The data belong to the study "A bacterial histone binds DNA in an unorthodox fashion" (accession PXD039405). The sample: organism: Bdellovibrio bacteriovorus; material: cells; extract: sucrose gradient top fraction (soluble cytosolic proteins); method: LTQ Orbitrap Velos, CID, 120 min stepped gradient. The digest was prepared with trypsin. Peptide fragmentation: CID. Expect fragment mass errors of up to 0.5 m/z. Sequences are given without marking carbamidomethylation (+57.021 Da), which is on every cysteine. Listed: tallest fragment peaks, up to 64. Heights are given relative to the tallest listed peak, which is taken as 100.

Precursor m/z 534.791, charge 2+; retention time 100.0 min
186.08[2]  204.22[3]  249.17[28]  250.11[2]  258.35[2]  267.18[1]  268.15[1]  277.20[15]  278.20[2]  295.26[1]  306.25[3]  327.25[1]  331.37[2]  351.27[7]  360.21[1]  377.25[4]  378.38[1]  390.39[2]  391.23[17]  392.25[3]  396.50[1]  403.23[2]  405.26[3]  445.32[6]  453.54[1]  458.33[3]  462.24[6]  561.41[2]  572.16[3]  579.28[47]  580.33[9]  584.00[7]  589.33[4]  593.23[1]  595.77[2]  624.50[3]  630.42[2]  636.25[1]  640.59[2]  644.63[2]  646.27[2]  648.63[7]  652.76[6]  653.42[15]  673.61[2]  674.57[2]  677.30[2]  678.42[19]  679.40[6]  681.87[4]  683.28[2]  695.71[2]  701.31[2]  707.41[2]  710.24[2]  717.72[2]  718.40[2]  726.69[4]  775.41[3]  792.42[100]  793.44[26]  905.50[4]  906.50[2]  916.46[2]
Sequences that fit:
1) YLNVVEFGK - almost certain
Modified residues: none
Theoretical neutral mass: 1067.5651 Da
Cleavages seen: 6 of 8
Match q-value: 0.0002
Fragment matches:
792.42: y7
579.28: y5
249.17: a2
793.44: y7 M+1
678.42: y6
391.23: b3
277.20: b2
580.33: y5 M+1
351.27: y3
679.40: y6 M+1
589.33: b5
775.41: y7-NH3
392.25: b3 M+1
204.22: y2
718.40: b6
186.08: y2-H2O